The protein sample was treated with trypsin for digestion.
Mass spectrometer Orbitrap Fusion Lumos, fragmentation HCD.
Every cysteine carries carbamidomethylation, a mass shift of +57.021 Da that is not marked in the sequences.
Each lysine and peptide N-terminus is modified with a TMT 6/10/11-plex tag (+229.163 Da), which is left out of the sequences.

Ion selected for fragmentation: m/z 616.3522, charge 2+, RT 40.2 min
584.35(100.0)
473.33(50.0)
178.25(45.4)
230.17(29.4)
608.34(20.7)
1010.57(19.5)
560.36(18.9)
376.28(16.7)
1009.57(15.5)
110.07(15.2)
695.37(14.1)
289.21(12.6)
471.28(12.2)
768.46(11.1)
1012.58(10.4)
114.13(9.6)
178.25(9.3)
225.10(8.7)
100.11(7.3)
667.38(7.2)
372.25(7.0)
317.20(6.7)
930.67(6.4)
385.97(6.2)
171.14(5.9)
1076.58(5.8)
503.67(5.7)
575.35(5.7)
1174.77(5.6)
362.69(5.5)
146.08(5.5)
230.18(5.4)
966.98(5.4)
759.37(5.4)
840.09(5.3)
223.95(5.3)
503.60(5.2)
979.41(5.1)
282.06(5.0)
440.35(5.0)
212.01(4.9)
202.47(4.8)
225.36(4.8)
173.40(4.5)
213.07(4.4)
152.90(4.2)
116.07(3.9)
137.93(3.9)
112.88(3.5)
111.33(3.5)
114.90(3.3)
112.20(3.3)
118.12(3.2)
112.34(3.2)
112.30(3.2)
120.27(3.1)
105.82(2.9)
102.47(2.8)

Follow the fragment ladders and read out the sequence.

A neutral mass of 1230.690 Da follows from the precursor at m/z 616.3522 with charge 2+.

The y series is read from the C-terminus and starts from water plus a proton (19.018):
y1 376.28: +357.26 = K(+229.16)
y2 473.33: +97.05 = P
y3 560.36: +87.03 = S
y5 768.46: +208.10 = perhaps A + H (order unknown)
Taking the last y ion from MH+ leaves 463.24 = perhaps M(+15.99) + S, after taking off the terminal +229.16 (order unknown)

b series, N-terminal end first, starting from the mass of a proton (1.007):
b1 317.20: +316.19 = S with the terminal +229.16
b 759.37: +442.17 = residues left unassigned
Final b -> MH+ less water: 454.32 = perhaps K(+229.16) + P (order unknown)

The complement of y 768.46 lies 147.04 from b 317.20: M(+15.99)

Partial sequence: SM[Oxidation][gap 208.10]SPK.

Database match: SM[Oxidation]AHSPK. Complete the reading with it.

208.10 = AH (calculated 208.096)
Total: 1230.680 Da calculated, 1230.690 Da from the precursor.

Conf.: 99%
What each peak is: 376.28 (y1), 473.33 (y2), 560.36 (y3), 768.46 (y5), 317.20 (b1), 759.37 (b5), 471.28 (b3-CH4SO), 608.34 (b4-CH4SO), 695.37 (b5-CH4SO), 289.21 (a1), 584.35 (parent-CH4SO++), 110.07 (imm(H)), 230.17 (tag ion)